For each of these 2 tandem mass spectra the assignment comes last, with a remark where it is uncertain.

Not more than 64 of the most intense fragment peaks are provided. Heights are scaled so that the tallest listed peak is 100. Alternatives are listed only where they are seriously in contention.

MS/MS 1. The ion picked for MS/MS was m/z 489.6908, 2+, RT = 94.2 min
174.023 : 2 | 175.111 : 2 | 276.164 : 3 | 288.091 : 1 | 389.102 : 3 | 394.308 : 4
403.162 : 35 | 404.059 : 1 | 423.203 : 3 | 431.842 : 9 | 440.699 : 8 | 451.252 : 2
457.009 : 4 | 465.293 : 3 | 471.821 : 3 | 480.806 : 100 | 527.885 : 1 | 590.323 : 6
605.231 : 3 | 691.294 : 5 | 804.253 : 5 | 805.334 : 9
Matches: {"(ac)-MNTS(ph)FTR": "55%", "(ac)-MNT(ph)SFTR": "40%"}
Peak labels (best match): y1 (175.111); y2 (276.164); b2 (288.091); y6++ (403.162); p-H3PO4++ (440.699); b5-H3PO4 (605.231); y5 (691.294); b6 (804.253); y6 (805.334)

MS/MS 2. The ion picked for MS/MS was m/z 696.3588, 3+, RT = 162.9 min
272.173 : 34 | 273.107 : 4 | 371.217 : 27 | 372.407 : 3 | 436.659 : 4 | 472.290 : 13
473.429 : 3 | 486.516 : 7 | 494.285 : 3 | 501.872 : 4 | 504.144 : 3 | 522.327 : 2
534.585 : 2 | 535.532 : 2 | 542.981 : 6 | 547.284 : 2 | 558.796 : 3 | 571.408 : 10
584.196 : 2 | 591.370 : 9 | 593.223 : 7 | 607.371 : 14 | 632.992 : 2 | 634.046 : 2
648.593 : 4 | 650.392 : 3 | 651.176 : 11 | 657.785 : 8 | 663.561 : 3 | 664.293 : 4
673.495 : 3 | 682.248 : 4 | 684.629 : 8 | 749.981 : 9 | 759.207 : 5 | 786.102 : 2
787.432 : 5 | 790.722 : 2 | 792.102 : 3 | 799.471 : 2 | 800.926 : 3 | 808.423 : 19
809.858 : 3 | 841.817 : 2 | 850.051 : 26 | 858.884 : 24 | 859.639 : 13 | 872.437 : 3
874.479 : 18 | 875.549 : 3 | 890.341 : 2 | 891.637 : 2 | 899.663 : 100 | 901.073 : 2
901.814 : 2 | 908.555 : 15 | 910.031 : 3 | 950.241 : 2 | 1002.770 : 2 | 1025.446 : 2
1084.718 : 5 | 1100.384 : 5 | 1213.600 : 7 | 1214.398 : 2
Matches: {"(tmt)-ITFT(ph)PSSGISSEVTVPR": "40%", "(tmt)-ITFTPSS(ph)GISSEVTVPR": "30%", "(tmt)-ITFTPS(ph)SGISSEVTVPR": "20%"}
Peak labels (best match): y2 (272.173); y4 (472.290); y9++ (494.285); b3 (591.370); y7 (787.432); y8 (874.479); b9 (1213.600)

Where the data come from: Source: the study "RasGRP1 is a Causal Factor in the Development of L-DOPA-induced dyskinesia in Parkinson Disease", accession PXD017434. The sample comes from Mus musculus. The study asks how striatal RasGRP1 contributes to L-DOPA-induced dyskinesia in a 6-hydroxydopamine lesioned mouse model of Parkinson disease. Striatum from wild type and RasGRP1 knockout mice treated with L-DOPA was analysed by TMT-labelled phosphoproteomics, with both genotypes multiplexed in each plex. Recorded for this sample: material: striatum; treatment: L-DOPA; extract: phosphopeptide enrichment (Fe-NTA). The peptides result from digestion with trypsin. Recorded with CID fragmentation (instrument: Orbitrap Fusion).